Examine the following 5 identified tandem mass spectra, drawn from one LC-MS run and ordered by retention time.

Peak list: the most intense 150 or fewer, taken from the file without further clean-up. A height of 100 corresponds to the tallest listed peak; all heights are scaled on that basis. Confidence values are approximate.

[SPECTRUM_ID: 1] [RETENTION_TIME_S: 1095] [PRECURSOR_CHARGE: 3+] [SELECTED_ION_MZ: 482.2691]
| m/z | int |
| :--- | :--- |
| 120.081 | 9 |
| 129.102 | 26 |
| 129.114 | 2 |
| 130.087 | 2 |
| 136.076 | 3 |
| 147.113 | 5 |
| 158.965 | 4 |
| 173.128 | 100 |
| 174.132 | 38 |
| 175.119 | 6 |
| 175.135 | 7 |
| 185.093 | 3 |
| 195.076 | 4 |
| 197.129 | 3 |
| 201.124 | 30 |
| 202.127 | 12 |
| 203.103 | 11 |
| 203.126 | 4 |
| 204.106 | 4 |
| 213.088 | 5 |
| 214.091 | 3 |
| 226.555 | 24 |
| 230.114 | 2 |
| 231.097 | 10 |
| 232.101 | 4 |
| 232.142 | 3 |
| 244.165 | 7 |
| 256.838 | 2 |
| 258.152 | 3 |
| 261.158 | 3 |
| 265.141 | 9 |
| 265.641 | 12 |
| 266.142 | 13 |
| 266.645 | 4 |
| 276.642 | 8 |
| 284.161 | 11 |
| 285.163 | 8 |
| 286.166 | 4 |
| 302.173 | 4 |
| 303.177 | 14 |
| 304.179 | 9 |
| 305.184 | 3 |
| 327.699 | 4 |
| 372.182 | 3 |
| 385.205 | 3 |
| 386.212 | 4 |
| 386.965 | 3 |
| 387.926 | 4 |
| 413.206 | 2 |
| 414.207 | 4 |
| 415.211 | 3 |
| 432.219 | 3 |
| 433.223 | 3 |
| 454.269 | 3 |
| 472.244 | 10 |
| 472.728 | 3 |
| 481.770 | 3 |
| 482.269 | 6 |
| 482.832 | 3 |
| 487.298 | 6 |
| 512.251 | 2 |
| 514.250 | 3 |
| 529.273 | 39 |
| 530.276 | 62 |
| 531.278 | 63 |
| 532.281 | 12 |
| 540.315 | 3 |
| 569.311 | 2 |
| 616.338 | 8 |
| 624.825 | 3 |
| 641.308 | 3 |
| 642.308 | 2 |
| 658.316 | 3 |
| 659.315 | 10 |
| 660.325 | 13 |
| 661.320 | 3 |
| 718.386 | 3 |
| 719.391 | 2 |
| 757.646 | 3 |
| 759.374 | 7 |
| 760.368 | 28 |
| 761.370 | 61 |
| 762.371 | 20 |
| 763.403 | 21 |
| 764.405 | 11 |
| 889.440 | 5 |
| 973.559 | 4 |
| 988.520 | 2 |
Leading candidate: TQKNPLFESRPK [90%]
Source protein: 60S ribosomal protein L8 (FOMPIDRAFT_1127094, S8DYJ1) | Order not shown by the fragments: T1-Q2, K3-N4, S9-R10
Fragment matches:
120.081 immonium F
129.102 y1-H2O+
129.114 immonium R
130.087 y1-NH3+
147.113 y1+
213.088 b2-NH3+
230.114 b2+
244.165 y2+
276.642 b5-NH3++
472.244 b4+
482.269 prec+++
487.298 y4+
569.311 b5+
616.338 y5+
763.403 y6+
764.405 y6+ isotope
973.559 y8+

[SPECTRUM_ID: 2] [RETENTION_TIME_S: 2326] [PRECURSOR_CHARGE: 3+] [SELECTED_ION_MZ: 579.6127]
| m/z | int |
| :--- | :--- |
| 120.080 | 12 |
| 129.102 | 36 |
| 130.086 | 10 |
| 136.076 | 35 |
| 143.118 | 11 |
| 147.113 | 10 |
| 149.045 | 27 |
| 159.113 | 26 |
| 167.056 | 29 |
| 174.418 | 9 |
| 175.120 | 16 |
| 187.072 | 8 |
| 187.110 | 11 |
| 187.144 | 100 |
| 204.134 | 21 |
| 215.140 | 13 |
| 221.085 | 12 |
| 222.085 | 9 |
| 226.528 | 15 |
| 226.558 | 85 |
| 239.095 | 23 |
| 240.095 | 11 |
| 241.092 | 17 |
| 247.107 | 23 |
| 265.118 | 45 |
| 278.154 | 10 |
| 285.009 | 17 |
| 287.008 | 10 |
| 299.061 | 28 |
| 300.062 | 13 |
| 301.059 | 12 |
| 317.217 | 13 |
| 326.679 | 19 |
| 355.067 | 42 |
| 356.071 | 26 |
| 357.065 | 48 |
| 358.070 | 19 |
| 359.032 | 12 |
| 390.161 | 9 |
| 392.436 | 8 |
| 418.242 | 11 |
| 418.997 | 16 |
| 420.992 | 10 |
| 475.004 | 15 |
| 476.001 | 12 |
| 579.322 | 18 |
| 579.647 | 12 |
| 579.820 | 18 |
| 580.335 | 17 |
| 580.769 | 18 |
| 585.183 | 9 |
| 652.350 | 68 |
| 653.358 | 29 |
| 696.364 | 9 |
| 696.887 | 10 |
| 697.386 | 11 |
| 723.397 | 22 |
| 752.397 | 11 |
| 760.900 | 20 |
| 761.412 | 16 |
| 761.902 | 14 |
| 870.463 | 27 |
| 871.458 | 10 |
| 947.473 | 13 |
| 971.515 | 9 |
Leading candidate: EYSVEGTTFAPHGSVR [90%]
Source protein: Calcium-transporting ATPase (FOMPIDRAFT_102065, S8F232) | Order not shown by the fragments: E1-T7, G13-V15
Fragment matches:
120.080 immonium F
136.076 immonium Y
175.120 y1+
265.118 a2+
278.154 y5++
326.679 y6++
418.242 y4+
652.350 y6+
653.358 y6+ isotope
723.397 y7+
870.463 y8+
971.515 y9+

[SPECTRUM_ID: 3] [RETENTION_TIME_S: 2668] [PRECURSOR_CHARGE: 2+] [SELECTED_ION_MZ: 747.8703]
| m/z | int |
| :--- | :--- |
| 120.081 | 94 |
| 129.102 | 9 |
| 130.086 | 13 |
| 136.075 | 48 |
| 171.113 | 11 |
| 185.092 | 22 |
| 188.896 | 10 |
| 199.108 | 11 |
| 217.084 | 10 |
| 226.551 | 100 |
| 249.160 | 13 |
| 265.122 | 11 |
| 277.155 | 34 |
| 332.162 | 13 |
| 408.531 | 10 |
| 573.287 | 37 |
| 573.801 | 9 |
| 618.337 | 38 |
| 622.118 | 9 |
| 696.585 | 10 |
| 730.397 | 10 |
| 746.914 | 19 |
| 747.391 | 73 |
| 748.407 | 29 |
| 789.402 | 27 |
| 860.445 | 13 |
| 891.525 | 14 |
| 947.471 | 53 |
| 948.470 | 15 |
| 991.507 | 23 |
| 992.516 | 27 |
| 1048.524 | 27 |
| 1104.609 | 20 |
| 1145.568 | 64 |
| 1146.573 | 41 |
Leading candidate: TTFPTSAGNPQFAR [90%]
Order not shown by the fragments: T1-F3, G8-N9, P10-R14
Fragment matches:
120.081 immonium F
171.113 internal PT-CO
185.092 b2-H2O+
199.108 internal PT
332.162 b3-H2O+
573.287 y11++
618.337 y5+
789.402 y7+
860.445 y8+
947.471 y9+
948.470 y9+ isotope
1048.524 y10+
1145.568 y11+
1146.573 y11+ isotope

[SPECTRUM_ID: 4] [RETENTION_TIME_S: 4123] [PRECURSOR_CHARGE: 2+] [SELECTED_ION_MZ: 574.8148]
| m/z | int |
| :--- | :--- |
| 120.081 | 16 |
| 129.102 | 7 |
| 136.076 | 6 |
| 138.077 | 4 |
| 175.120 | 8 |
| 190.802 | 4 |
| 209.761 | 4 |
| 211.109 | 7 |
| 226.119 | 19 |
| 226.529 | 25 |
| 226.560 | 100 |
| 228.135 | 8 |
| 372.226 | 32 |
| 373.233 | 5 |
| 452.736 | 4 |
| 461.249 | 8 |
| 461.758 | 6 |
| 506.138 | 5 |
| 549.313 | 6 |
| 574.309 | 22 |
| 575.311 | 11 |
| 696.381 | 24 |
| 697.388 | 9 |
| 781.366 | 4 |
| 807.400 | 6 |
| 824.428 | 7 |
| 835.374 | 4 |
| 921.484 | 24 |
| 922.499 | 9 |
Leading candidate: LNPQFGGLFR [99%]
Order not shown by the fragments: L1-N2, G6-F9
Fragment matches:
120.081 immonium F
175.120 y1+
211.109 b2-NH3+
228.135 b2+
452.736 y8-NH3++
461.249 y8++
549.313 y5+
696.381 y6+
697.388 y6+ isotope
807.400 y7-NH3+
824.428 y7+
921.484 y8+

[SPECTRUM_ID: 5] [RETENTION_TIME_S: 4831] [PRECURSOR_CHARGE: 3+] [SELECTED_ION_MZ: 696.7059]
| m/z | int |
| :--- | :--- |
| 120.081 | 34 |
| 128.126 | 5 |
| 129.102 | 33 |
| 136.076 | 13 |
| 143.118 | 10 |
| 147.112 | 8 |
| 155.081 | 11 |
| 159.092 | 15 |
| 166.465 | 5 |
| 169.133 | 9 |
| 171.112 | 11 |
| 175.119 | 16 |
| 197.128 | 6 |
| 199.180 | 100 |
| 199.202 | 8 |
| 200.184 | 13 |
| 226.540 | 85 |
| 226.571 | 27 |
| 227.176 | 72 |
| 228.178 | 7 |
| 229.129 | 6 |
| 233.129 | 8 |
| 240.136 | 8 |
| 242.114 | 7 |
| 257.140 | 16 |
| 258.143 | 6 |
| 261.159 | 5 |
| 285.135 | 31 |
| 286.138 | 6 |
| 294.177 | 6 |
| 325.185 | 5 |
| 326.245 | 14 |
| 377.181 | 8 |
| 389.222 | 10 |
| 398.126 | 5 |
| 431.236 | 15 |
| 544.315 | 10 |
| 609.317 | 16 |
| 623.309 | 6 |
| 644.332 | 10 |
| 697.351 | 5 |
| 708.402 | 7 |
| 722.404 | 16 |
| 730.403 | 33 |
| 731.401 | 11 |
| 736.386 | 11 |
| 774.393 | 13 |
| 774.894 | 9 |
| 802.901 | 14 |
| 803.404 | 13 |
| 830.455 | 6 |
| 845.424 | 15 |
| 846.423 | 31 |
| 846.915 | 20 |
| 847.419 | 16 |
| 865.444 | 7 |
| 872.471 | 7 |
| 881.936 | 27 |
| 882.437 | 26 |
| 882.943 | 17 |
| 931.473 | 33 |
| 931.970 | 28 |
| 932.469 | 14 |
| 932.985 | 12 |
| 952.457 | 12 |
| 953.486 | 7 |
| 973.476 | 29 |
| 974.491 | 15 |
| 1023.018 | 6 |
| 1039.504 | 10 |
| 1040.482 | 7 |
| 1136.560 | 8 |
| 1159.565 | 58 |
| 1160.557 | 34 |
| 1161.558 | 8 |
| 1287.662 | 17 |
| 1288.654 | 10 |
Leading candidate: IIVASGPYKWQDWINAAR [99%]
Order not shown by the fragments: P7-Y8, N15-A17
Fragment matches:
136.076 immonium Y
143.118 internal VA-CO
155.081 internal GP
159.092 immonium W
171.112 internal VA
175.119 y1+
199.180 a2+
200.184 a2+ isotope
227.176 b2+
228.178 b2+ isotope
229.129 y2-NH3+
240.136 internal VAS-H2O
242.114 internal SGP
258.143 internal VAS
326.245 b3+
431.236 y4+
544.315 y5+
644.332 y10++
730.403 y6+
731.401 y6+ isotope
774.393 y12++
774.894 y12++ isotope
802.901 y13++
803.404 y13++ isotope
845.424 y7+
846.423 y14++
881.936 y15++
882.437 y15++ isotope
882.943 y15++ 2nd isotope
931.473 y16++
931.970 y16++ isotope
932.469 y16++ 2nd isotope
973.476 y8+
1159.565 y9+
1287.662 y10+
1288.654 y10+ isotope

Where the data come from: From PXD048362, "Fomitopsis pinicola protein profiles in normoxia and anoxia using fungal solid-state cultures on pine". Sampled organism(s): Fomitopsis pinicola. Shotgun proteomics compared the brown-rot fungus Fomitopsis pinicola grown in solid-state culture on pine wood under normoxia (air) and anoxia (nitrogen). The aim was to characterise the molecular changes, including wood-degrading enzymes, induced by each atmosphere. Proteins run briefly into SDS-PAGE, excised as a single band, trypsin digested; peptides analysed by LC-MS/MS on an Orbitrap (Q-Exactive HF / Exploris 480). For digestion, trypsin was used. MS/MS acquired on Orbitrap Exploris 480.